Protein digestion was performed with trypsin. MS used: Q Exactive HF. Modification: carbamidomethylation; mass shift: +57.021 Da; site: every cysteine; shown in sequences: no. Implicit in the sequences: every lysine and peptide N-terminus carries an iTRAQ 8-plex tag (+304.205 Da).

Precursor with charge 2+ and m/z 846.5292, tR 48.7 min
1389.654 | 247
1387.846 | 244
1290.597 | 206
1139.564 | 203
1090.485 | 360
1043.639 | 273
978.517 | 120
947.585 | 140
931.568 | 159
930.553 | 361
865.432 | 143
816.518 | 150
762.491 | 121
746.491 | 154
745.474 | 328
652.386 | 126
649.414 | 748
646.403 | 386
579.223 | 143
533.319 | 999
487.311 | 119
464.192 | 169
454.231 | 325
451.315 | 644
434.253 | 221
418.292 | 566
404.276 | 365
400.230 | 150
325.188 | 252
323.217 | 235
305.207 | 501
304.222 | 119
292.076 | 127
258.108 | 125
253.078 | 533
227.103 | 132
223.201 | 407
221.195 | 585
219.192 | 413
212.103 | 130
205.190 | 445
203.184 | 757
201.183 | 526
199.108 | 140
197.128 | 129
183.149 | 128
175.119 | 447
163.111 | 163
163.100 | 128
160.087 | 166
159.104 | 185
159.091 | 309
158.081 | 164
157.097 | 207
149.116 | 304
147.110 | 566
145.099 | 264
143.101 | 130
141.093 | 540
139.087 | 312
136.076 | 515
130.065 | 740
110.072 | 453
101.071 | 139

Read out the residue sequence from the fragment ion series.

The neutral mass of the precursor (m/z 846.5292, 2+) is 1691.044 Da.

y ions read from the C-terminal end; the starting point is water plus a proton (19.018):
y1 451.315: +432.297 = K(+304.21)
y3 649.414: +198.099 = tentatively P + T, order unknown
y4 762.491: +113.077 = L/I
y6 947.585: +185.094 = tentatively A + N, or G + Q, order unknown
How far from the last y ion to MH+? 744.47 = residues left unassigned

For the b series, read from the N-terminus and start from a proton (1.007):
b1 418.292: +417.285 = L/I with the terminal +304.21
b2 533.319: +115.027 = D
b3 646.403: +113.084 = L/I
b4 745.474: +99.071 = V
b5 816.518: +71.044 = A
b6 930.553: +114.035 = N
b7 1043.639: +113.086 = L/I
MH+ minus water minus the last b ion: 630.40 = residues left unassigned

Sequence with mass gaps: LDLVANL(198.099 Da)K. Leu and Ile weigh the same, so both are written L.

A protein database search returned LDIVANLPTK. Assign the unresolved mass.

The gap of 198.099 is PT, calculated 198.100.
Its calculated mass is 1691.044 Da, and the precursor gives 1691.044.

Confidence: 99%
Explained peaks: b2 = 533.319, y3 = 649.414, y1 = 451.315, b1 = 418.292, b3 = 646.403, b6 = 930.553, b4 = 745.474, b7 = 1043.639, int(NLP) = 325.188, b5 = 816.518, y6 = 947.585, y4 = 762.491